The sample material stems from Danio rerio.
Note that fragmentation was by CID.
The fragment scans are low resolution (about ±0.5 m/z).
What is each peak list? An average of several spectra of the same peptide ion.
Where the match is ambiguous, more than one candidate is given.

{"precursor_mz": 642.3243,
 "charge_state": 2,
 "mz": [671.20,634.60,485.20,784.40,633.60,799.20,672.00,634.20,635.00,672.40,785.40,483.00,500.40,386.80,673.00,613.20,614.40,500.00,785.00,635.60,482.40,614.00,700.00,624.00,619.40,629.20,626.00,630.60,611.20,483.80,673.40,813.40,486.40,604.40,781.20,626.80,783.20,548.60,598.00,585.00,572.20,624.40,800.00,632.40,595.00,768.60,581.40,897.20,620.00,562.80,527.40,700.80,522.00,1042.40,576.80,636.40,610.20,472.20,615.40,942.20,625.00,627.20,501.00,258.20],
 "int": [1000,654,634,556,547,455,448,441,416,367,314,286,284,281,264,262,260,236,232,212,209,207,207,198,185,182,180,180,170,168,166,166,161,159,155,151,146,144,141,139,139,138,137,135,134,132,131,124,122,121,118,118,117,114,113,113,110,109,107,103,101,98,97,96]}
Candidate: C(+57.02)PELIGEPVNR
Match confidence: 99%
Modifications: carbamidomethylation on C1
Calculated monoisotopic mass: 1282.6340 Da
Matched intensity: 32%
Bond coverage: 3 of 10
Residues the ladder does not order: C1-L4, G6-E7, P8-R11
Assignments:
| m/z | ion |
|---|---|
| 472.20 | a4 |
| 485.20 | y4 |
| 486.40 | y4 M+1 |
| 500.00 | b4 |
| 613.20 | b5 |
| 633.60 | precursor-H2O++ |
| 634.20 | precursor-NH3++ |
| 671.20 | y6 |
| 781.20 | b7-H2O |
| 784.40 | y7 |
| 799.20 | b7 |